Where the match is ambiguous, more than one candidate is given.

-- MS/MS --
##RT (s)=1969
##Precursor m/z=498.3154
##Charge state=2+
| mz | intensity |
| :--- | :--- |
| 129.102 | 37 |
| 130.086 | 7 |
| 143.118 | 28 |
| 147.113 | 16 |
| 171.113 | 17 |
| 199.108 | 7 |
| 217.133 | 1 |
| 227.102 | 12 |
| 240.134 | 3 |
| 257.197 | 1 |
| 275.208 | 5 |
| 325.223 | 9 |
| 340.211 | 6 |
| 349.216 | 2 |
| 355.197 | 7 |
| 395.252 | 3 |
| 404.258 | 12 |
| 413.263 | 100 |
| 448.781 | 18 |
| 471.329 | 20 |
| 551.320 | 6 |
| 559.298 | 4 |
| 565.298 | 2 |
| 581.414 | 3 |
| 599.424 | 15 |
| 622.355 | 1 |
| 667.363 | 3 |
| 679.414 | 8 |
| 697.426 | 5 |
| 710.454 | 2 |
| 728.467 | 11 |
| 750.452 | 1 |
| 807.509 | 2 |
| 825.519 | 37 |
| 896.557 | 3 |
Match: VAPEKPVKK [99%]
Mods: none
Theoretical neutral mass: 994.6175 Da
Error: -1.3 ppm
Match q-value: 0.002
Organism: Homo sapiens
Neutral mass: 994.616 Da
Peptide ends: one end was not made by the enzyme
Residues whose order the peaks leave open: none
Peak annotations: [(147.113, "y1"), (275.208, "y2"), (471.329, "y4"), (599.424, "y5"), (728.467, "y6"), (825.519, "y7"), (413.263, "y7^2"), (896.557, "y8"), (448.781, "y8^2"), (171.113, "b2"), (622.355, "b6"), (129.102, "y1-18"), (130.086, "y1-17"), (257.197, "y2-18"), (710.454, "y6-18"), (807.509, "y7-18"), (404.258, "y7-18^2"), (143.118, "a2"), (199.108, "internal PE-28"), (227.102, "internal PE"), (325.223, "internal KPV"), (355.197, "internal PEK"), (551.320, "internal PEKPV"), (679.414, "internal PEKPVK")]

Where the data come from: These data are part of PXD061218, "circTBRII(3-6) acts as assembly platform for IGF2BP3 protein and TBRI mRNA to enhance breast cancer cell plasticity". Taxonomy: Homo sapiens. Sample conditions: strain: MDA-MB-231; material: cell lysate; extract: RNA pull-down with biotinylated antisense probe, on-bead tryptic digest. The protease here was trypsin. Fragmentation: HCD; instrument: Orbitrap Exploris 480.